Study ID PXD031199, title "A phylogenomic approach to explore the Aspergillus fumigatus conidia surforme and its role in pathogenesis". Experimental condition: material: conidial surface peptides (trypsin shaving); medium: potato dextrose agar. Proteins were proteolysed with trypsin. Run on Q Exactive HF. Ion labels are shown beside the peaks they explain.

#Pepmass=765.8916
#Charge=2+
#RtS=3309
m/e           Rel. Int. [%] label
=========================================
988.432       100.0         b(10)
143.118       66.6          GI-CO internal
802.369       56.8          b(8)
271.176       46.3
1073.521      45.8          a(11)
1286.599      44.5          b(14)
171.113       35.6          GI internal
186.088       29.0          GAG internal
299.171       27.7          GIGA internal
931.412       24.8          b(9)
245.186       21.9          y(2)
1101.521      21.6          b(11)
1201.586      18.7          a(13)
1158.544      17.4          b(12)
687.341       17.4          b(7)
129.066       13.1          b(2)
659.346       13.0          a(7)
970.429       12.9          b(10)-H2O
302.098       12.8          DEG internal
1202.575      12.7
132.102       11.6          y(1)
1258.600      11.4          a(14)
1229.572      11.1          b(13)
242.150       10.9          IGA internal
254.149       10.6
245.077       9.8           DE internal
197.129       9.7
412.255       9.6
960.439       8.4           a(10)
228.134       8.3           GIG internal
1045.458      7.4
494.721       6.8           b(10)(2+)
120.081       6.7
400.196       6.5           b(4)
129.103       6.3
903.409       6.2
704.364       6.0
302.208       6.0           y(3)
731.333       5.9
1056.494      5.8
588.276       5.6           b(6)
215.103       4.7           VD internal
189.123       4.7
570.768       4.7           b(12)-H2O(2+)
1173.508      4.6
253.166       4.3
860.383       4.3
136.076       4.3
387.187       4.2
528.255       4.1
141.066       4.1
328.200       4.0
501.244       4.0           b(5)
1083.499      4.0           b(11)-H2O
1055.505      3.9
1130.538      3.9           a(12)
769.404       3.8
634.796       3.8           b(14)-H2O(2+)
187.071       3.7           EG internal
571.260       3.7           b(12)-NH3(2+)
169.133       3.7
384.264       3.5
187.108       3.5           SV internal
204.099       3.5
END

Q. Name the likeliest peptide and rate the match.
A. AGDRTSVDEGIGAGLL (confident)

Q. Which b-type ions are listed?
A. b2, b4, b5, b6, b7, b8, b9, b10, b11, b12, b13 and b14.

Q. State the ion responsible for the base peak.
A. The peak at m/z 988.432 is assigned to b(10), which represents the first 10 residues (AGDRTSVDEG), charge 1+.

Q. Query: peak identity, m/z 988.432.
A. The identity of the m/z 988.432 peak is b(10): the first 10 residues (AGDRTSVDEG), charge 1+.

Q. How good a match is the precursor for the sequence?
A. m/z calculated: 765.8916. Resulting error: +0.1 ppm.